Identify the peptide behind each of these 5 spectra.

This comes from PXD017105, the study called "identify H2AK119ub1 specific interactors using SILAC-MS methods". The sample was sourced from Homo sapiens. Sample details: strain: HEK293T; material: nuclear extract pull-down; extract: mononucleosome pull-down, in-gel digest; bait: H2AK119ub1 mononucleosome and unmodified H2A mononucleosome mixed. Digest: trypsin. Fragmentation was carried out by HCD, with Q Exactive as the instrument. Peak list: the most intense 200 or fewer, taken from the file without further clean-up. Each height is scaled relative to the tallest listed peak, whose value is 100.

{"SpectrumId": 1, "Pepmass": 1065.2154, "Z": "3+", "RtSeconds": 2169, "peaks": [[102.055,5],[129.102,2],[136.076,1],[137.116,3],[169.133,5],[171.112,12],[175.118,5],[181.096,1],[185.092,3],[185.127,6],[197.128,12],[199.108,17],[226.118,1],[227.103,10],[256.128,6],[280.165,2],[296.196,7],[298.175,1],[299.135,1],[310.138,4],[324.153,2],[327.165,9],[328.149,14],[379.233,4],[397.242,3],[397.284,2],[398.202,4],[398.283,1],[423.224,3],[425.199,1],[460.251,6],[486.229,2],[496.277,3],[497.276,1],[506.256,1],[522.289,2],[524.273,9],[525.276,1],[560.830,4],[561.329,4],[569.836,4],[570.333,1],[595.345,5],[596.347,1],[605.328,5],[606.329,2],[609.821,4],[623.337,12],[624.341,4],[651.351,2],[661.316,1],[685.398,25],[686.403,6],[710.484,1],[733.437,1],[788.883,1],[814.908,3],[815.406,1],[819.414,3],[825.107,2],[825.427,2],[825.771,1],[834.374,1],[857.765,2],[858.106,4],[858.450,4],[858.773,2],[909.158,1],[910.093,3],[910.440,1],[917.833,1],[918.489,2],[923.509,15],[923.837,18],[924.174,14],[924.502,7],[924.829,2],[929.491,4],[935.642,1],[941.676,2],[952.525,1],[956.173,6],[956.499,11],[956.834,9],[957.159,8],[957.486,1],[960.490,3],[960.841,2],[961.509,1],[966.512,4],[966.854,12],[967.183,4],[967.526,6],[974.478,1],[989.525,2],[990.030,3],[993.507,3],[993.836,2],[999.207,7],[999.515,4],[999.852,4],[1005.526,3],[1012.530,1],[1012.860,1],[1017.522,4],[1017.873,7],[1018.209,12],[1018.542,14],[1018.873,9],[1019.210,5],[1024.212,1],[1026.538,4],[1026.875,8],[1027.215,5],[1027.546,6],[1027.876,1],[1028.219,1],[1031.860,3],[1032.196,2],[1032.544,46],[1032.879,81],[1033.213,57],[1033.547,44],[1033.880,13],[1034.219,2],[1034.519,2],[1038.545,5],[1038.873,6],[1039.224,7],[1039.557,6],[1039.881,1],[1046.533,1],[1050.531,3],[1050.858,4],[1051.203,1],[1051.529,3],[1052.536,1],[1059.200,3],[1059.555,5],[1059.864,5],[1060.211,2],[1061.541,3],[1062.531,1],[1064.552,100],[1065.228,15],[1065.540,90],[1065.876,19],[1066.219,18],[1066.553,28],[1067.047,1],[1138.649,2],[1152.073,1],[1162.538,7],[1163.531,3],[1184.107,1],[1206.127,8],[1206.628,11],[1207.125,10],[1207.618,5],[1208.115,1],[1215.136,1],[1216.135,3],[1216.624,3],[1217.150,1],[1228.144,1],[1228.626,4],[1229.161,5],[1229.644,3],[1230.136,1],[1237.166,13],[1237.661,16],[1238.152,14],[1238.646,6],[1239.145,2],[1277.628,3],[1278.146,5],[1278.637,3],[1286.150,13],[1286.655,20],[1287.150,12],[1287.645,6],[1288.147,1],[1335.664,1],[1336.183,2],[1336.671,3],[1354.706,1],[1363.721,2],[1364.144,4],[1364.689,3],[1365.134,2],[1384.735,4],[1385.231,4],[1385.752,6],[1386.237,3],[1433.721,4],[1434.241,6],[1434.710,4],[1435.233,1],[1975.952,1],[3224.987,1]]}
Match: TPEPVVPTAPELRPSTSTDRPVT[+79.9663]PKPTSR 90%
Monoisotopic mass: 3192.6180 Da; Protein's organism: Homo sapiens
Identified fragments: imm E 102.055; int(PV-28) 169.133; a2 171.112; y1 175.118; b2-18 181.096; int(PS) 185.092; int(PV) 197.128; b2 199.108; int(PE) 227.103; int(VPT-18) 280.165; int(PVV) 296.196; int(VPT) 298.175; b3-18 310.138; int(PEP) 324.153; b3 328.149; int(VVPT) 397.242; int(PEPV) 423.224; b4 425.199; y4 460.251; a5 496.277; a5 isotope 497.276; b5-18 506.256; int(PEPVV) 522.289; b5 524.273; b5 isotope 525.276; y10-98(2+) 560.830; y10-98(2+) isotope 561.329; a6 595.345; a6 isotope 596.347; b6-18 605.328; b6-18 isotope 606.329; y10(2+) 609.821; b6 623.337; b6 isotope 624.341; y6 685.398; y6 isotope 686.403; b10 989.525; p-98(3+) 1032.544; p-98(3+) isotope 1032.879; p-98(3+) 2nd isotope 1033.213; p-98(3+) 3rd isotope 1033.547; y18(2+) 1038.545; p-18(3+) 1059.200; y9 1062.531; b23-98(2+) 1206.127; b23-98(2+) isotope 1206.628; b23-98(2+) 2nd isotope 1207.125; b23-98(2+) 3rd isotope 1207.618; y22-18(2+) 1228.626; y23-98(2+) 1237.166; y23-98(2+) isotope 1237.661; y23-98(2+) 2nd isotope 1238.152; y23-98(2+) 3rd isotope 1238.646; y23-17(2+) 1277.628; y23(2+) 1286.150; y23(2+) isotope 1286.655; y23(2+) 2nd isotope 1287.150; y23(2+) 3rd isotope 1287.645; y24(2+) 1335.664; y26-98(2+) 1384.735; y26-98(2+) isotope 1385.231; y12 1434.710

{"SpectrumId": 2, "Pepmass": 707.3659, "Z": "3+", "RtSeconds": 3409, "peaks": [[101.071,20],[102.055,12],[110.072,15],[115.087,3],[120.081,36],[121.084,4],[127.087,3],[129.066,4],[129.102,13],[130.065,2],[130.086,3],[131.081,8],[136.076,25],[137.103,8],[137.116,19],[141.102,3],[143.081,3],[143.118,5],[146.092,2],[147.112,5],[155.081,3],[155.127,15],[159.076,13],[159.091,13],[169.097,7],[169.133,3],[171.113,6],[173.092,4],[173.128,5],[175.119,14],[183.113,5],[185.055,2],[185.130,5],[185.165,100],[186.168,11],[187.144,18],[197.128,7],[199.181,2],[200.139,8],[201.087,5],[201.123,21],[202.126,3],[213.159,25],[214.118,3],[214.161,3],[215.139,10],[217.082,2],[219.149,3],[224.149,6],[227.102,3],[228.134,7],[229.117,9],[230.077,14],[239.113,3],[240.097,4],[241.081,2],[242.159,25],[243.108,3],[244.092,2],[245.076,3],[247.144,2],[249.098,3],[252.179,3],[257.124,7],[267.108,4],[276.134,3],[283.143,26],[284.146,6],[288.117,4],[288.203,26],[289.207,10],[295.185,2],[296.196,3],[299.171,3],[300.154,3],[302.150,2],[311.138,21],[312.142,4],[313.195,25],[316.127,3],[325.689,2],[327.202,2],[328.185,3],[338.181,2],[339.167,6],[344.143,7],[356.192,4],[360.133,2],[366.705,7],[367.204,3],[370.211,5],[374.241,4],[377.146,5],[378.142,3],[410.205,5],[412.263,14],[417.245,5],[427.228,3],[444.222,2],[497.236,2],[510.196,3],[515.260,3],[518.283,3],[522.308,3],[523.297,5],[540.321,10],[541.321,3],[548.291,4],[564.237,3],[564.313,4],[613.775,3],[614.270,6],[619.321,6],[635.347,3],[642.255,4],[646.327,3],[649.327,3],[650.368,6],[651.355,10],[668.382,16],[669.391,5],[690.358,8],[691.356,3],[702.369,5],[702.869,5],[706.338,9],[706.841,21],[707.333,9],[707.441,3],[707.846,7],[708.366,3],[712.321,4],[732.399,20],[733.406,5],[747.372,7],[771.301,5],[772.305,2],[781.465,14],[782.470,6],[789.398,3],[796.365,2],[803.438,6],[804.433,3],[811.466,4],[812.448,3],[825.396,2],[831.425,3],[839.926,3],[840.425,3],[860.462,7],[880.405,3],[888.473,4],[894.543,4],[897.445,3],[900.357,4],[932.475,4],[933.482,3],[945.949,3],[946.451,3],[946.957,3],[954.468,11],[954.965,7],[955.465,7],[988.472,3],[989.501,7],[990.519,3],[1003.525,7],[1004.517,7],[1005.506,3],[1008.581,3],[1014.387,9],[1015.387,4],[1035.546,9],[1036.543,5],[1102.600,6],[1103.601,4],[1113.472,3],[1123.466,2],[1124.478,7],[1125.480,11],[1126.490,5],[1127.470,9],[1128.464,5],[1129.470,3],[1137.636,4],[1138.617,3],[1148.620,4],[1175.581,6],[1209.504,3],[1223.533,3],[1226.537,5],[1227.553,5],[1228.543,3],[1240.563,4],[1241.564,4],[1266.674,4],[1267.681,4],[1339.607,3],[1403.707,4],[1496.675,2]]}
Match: LVDNFQHEENLLQQVASK[+8.0142] 99%
Monoisotopic mass: 2119.0789 Da; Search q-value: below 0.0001; Protein's organism: Homo sapiens
Identified fragments: imm Q 101.071; imm E 102.055; imm H 110.072; imm F 120.081; imm F isotope 121.084; y1-18 137.116; y1 155.127; a2 185.165; a2 isotope 186.168; b2 213.159; b2 isotope 214.161; y2-18 224.149; y2 242.159; y3-18 295.185; int(QVA) 299.171; y3 313.195; y6-18(2+) 325.689; b3 328.185; int(QQV) 356.192; int(LQQ) 370.211; int(DNF) 377.146; y4 412.263; int(QQVA) 427.228; int(HEEN) 510.196; y5-18 522.308; y5-17 523.297; y5 540.321; y5 isotope 541.321; b10(2+) 613.775; y6-18 650.368; y6-17 651.355; y6 668.382; y6 isotope 669.391; y12(2+) 702.369; y12(2+) isotope 702.869; y7 781.465; y7 isotope 782.470; y14-17(2+) 831.425; y14(2+) 839.926; y14(2+) isotope 840.425; y8 894.543; y16-17(2+) 945.949; y16-17(2+) isotope 946.451; y16-17(2+) 2nd isotope 946.957; y16(2+) 954.468; y16(2+) isotope 954.965; y16(2+) 2nd isotope 955.465; y9 1008.581; y10 1137.636; b10-17 1209.504; b10 1226.537; y11 1266.674; y11 isotope 1267.681

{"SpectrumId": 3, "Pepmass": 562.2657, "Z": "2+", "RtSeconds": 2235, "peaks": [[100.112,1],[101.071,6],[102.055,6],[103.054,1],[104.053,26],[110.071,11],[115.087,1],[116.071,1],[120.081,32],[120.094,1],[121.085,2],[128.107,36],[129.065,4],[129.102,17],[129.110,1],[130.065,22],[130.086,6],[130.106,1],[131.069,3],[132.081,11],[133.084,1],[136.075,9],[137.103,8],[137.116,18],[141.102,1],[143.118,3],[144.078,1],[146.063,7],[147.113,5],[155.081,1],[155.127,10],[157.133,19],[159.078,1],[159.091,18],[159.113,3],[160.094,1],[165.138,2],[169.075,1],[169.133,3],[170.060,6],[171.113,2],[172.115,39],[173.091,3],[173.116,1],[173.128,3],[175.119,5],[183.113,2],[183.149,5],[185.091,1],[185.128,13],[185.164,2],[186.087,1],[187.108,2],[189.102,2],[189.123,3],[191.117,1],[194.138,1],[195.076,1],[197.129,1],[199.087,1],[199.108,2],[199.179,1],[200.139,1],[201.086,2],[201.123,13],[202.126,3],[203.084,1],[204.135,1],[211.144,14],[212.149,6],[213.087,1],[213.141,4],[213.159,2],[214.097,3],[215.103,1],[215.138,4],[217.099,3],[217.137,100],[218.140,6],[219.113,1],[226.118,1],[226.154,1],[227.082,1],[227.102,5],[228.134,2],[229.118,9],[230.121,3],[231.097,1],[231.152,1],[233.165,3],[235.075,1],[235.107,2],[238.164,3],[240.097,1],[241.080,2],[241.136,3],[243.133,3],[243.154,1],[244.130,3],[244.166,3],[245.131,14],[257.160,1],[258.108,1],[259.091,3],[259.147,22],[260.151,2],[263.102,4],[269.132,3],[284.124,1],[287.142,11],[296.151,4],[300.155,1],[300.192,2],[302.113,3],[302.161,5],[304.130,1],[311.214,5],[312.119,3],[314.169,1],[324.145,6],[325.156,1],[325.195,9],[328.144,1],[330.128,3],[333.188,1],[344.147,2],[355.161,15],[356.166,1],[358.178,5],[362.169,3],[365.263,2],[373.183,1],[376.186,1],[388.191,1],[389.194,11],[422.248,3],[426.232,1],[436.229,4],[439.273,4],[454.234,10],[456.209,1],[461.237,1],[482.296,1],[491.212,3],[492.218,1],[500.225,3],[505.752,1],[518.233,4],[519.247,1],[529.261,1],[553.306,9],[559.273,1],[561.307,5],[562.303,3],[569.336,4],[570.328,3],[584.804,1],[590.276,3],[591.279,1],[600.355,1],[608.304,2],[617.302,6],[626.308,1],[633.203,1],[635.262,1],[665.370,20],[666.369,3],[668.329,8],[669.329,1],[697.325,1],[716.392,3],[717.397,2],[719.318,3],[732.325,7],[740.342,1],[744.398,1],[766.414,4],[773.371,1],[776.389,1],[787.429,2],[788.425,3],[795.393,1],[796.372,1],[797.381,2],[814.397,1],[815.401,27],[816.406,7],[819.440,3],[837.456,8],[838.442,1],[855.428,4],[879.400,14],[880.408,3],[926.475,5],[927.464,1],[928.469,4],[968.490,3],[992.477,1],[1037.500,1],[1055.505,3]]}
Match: MIFDVESM[+15.9949]K[+8.0142] 95%
Monoisotopic mass: 1122.5181 Da; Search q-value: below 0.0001; Protein's organism: Homo sapiens
Identified fragments: imm E 102.055; imm M 104.053; imm F 120.081; imm F isotope 121.085; y1-18 137.116; y1 155.127; a2 217.137; a2 isotope 218.140; y2-64 238.164; b2 245.131; y5-18(2+) 300.155; y2 302.161; y3-64 325.195; int(DVE) 344.147; int(FDV) 362.169; int(IFD) 376.186; y3 389.194; y4-64 454.234; int(FDVE) 491.212; int(FDVE) isotope 492.218; y4-18 500.225; y4 518.233; y5-64 553.306; y5 617.302; y6-64 668.329; y6-64 isotope 669.329; y6 732.325; y7-64 815.401; y7-64 isotope 816.406; y7 879.400; y7 isotope 880.408; y8 992.477

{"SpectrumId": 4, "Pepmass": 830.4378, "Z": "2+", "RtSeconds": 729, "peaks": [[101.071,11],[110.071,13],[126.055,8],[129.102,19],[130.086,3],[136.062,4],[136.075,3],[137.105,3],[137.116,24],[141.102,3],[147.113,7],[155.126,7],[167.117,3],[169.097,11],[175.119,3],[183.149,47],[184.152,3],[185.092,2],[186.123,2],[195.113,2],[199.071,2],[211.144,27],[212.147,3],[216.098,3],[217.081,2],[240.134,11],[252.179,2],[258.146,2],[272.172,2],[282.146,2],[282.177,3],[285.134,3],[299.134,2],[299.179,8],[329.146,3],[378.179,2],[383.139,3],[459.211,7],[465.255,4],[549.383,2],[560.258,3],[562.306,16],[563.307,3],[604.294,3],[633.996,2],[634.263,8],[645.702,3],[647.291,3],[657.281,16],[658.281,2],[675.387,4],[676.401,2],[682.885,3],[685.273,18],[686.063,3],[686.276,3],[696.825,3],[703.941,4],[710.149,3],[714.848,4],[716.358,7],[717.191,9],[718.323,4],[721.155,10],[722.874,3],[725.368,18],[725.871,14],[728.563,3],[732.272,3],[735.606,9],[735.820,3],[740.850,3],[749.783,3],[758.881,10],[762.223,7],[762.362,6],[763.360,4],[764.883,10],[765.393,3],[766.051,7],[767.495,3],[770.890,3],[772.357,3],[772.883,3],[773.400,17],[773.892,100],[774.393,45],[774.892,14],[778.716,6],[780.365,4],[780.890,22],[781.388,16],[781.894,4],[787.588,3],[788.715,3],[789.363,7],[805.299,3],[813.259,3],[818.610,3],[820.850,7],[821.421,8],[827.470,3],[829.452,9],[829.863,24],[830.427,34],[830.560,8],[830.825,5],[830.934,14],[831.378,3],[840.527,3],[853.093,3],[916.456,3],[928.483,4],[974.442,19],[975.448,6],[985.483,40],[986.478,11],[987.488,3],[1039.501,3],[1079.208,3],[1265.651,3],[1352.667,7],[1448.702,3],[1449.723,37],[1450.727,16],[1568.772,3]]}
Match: LPPSGSK[+8.0142]PVAASTC[+57.0215]SGK[+8.0142] 99%
Monoisotopic mass: 1658.8633 Da; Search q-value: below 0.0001; Protein's organism: Homo sapiens
Identified fragments: y1-18 137.116; y1 155.126; int(PP-28) 167.117; a2 183.149; a2 isotope 184.152; int(PS) 185.092; int(PP) 195.113; b2 211.144; b2 isotope 212.147; int(PPS) 282.146; y3 299.179; int(PSGS) 329.146; y4 459.211; int(PSGSK[+8.0142]) 465.255; y5 560.258; int(PPSGSK[+8.0142]) 562.306; int(PPSGSK[+8.0142]) isotope 563.307; y6 647.291; b7 675.387; b15-17(2+) 716.358; y7 718.323; y15(2+) 725.368; y15(2+) isotope 725.871; y16-18(2+) 764.883; y16-17(2+) 765.393; y16(2+) 773.892; y16(2+) isotope 774.393; y16(2+) 2nd isotope 774.892; y8 789.363; p-18(2+) 821.421; y10 985.483; y10 isotope 986.478; y10 2nd isotope 987.488; y13 1265.651; y14 1352.667; b15 1448.702; y15 1449.723; y15 isotope 1450.727

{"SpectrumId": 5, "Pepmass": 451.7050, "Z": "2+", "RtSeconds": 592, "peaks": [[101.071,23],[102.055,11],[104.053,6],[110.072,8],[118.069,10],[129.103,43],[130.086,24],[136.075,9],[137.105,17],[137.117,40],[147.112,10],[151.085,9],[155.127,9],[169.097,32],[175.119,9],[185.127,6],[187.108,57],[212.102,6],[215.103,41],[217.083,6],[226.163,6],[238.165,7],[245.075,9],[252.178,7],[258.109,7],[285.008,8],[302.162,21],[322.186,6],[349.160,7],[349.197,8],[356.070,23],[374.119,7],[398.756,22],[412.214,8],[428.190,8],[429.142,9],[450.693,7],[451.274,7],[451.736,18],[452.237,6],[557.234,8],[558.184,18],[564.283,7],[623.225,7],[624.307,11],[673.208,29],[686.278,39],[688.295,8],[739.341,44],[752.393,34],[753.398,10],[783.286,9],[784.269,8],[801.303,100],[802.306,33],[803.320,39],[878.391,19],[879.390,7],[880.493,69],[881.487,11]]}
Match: VDEEQM[+15.9949]K[+8.0142] 98%
Monoisotopic mass: 901.3942 Da; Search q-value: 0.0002; Protein's organism: Homo sapiens
Identified fragments: imm Q 101.071; imm E 102.055; imm M 104.053; y1-18 137.117; y1 155.127; a2 187.108; b2 215.103; y2-64 238.165; y2 302.162; y5-64 624.307; y5 688.295; y6 803.320